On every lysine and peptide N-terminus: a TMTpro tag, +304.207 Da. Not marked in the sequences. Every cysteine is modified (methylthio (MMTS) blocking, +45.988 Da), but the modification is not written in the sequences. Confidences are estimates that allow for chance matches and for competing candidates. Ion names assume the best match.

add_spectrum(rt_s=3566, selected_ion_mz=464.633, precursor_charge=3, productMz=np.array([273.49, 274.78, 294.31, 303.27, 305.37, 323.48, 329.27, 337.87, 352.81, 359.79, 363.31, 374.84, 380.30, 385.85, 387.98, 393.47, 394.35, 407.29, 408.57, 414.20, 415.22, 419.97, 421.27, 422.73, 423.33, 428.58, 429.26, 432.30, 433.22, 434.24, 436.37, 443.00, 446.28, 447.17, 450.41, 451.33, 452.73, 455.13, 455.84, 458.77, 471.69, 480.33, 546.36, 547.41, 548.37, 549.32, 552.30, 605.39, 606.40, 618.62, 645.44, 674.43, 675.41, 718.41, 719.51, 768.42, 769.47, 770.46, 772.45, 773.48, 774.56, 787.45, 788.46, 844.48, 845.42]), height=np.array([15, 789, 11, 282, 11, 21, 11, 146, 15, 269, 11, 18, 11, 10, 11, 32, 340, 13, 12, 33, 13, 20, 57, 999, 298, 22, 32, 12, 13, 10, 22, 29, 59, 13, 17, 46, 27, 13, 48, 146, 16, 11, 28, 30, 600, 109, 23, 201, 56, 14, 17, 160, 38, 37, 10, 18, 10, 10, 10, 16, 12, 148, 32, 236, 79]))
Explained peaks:
  451.33 y1 +K
  548.37 y2 +P
  274.78 y2²⁺
  605.39 y3 +G
  303.27 y3²⁺
  718.41 y4 +L
  359.79 y4²⁺
  546.36 b2 +QL
  674.43 b3 +Q
  337.87 b3²⁺
  787.45 b4 +L
  394.35 b4²⁺
  844.48 b5 +G
  422.73 b5²⁺
  458.77 precursor-H2O³⁺
  549.32 y2 isotope
  606.40 y3 isotope
  675.41 b3 isotope
  719.51 y4 isotope
  788.46 b4 isotope
  845.42 b5 isotope
Best hit: QLQLGPK
Confidence: almost certain
Mods: only the fixed ones
Formula: C51[13C]14H112N12[15N]4O16
Calculated monoisotopic mass: 1390.8793 Da
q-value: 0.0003
Taxon: Homo sapiens
Measured neutral mass: 1390.877 Da
Order taken from the database: Q1-L2

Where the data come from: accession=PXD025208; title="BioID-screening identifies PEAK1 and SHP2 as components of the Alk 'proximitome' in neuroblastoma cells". Sample origin: Homo sapiens. Cleavage enzyme: trypsin. Acquisition: CID on Orbitrap Fusion Lumos. MS2 resolution: low (0.5 m/z tolerance).